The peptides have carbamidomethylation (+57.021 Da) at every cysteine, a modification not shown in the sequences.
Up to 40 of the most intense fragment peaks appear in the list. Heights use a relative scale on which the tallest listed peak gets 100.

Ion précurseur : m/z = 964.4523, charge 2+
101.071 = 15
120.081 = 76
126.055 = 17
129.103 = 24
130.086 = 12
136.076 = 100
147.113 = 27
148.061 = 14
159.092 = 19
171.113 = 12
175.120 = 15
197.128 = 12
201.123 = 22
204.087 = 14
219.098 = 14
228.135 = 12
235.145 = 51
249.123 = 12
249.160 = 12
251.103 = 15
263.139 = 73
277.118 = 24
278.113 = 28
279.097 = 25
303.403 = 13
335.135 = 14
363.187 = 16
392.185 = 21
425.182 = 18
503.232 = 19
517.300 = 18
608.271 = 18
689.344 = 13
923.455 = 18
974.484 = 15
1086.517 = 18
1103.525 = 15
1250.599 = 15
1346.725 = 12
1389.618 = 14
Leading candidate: VYIYN[Deamidated]GMYTTLGDMTGK, probability 0.75
Precursor neutral mass: 1926.890 Da
Peaks accounted for:
y1-H2O: 129.10
y1-NH3: 130.09
Y immonium: 136.08
y1: 147.11
a2: 235.15
b2: 263.14
internal IYN[Deamidated]: 392.19
y6: 608.27
y9: 923.46
y10: 1086.52
y13: 1389.62

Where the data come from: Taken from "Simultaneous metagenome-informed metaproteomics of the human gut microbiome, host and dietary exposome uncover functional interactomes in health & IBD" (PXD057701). The study covers Homo sapiens and Mus musculus. Cleaved with trypsin. Acquired with HCD fragmentation.